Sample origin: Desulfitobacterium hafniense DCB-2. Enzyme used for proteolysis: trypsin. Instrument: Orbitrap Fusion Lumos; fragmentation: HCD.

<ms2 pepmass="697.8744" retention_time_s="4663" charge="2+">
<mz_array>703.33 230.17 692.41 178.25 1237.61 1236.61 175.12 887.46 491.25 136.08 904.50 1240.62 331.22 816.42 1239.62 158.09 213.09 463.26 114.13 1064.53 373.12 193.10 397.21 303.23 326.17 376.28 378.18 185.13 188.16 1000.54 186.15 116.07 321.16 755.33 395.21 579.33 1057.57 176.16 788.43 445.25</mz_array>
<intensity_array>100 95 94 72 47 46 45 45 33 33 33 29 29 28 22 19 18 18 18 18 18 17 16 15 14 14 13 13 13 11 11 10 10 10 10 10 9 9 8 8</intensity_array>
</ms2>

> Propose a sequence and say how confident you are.
(+229.16)-TC(+57.02)PDIALGYR, very strong

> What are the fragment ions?
ion	m/z
y1	175.12
y3	395.21
y5	579.33
y6	692.41
y8	904.50
y9	1064.53
b1	331.22
b2	491.25
b4	703.33
b5	816.42
b6	887.46
b7	1000.54
b8	1057.57
y1-NH3	158.09
y2-NH3	321.16
y3-NH3	378.18
a1	303.23
a2	463.26
a5	788.43
int. IA	185.13
int. PD	213.09
int. PDI	326.17
int. C(+57.02)PD	373.12
int. PDIA	397.21
imm Y	136.08
tag ion	230.17

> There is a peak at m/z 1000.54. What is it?
The ion at m/z 1000.54 is b7, corresponding to the first 7 residues (TCPDIAL), charge 1+.

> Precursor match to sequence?
The error is +8.3 ppm, given a calculated m/z of 697.8686.

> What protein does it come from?
Formylmethanofuran dehydrogenase subunit E region (Dhaf_2992, B8FYU2), residues 18 to 27.

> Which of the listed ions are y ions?
y1, y3, y5, y6, y8 and y9.